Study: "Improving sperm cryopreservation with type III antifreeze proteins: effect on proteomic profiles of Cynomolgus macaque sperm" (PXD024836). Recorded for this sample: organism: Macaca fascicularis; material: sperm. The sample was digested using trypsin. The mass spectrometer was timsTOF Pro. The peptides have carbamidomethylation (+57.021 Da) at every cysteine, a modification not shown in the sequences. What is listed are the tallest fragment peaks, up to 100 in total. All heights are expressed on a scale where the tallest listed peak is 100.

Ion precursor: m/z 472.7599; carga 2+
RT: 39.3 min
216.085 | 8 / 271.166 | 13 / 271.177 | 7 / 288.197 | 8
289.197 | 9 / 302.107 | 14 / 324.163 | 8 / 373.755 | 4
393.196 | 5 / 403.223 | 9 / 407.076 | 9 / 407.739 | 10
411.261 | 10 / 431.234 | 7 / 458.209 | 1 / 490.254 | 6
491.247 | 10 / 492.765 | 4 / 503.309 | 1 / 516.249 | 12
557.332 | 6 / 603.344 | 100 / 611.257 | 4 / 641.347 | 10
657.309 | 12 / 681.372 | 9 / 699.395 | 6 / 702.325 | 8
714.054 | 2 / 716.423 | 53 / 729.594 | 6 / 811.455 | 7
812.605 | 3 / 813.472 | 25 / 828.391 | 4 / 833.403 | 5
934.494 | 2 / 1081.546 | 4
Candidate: MPLISDLR (99%)
Modified residues: none | Monoisotopic mass: 943.5161 Da | Explained intensity: 55% | Observed mass: 943.505 Da
Interpreted peaks:
- y2, 288.197
- y3, 403.223
- y4, 490.254
- y5, 603.344
- y6, 716.423
- y7, 813.472
- b6, 657.309
- y2-NH3, 271.177
- y6-NH3, 699.395
- b3-H2O, 324.163